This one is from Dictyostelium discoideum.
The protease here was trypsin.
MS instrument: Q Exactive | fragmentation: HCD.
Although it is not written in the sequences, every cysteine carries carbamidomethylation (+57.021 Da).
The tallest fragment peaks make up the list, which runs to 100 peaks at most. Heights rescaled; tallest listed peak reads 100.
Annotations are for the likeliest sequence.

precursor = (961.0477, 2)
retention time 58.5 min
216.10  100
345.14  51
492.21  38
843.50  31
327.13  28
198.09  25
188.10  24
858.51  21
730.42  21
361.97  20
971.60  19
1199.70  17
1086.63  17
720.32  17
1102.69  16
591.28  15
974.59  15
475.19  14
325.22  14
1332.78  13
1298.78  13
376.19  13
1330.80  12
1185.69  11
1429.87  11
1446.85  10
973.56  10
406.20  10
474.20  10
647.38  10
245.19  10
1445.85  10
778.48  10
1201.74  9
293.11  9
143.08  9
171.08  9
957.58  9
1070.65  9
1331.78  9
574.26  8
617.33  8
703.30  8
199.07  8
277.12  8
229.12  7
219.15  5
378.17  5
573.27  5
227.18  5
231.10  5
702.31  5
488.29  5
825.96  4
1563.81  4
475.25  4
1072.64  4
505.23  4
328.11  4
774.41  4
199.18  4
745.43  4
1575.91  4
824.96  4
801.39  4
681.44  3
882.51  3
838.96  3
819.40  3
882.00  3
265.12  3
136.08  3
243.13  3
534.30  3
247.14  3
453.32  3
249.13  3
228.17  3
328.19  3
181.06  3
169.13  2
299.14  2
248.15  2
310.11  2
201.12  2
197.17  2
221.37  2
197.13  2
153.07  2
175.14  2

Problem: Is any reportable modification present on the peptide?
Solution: No, nothing to report.

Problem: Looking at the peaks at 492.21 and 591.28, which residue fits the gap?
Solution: The step is 99.07; valine (V) has residue mass 99.07 and matches it.

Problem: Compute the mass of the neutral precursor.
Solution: Mass (neutral) 1920.081 Da, computed as (m/z − 1.00728) × 2.

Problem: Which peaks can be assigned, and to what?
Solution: y2 at 245.19, y6 at 778.48, y8 at 974.59, y9 at 1102.69, y10 at 1201.74, y11 at 1330.80, y12 at 1429.87, b2 at 216.10, b3 at 345.14, b4 at 492.21, b5 at 591.28, b6 at 720.32, b7 at 819.40, b13 at 1563.81, b14++ at 838.96, y2-H2O at 227.18, y8-NH3 at 957.58, b2-H2O at 198.09, b2-NH3 at 199.07, b3-H2O at 327.13, b3-NH3 at 328.11, b4-H2O at 474.20, b4-NH3 at 475.19, b5-H2O at 573.27, b5-NH3 at 574.26, b6-H2O at 702.31, b6-NH3 at 703.30, b7-H2O at 801.39, a2 at 188.10, int(PV-CO) at 169.13, int(PV) at 197.13, int(VE-CO) at 201.12, int(FV-CO) at 219.15, int(VK) at 228.17, int(VE) at 229.12, int(TE) at 231.10, int(EL) at 243.13, int(FV) at 247.14, int(EF-CO) at 249.13, int(YE-CO) at 265.12, int(EF) at 277.12, int(YE) at 293.11, int(VKP) at 325.22, int(VEV) at 328.19, int(EFV) at 376.19, int(TEF) at 378.17, int(YEL) at 406.20, int(KPVK) at 453.32, int(FVEV) at 475.25, int(PVKY) at 488.29, int(EFVE) at 505.23, int(PVKYE) at 617.33, int(PVKYEL) at 730.42, imm(Y) at 136.08

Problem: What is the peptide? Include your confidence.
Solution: NTEFVEVKPVKYELLL, near certain, 99%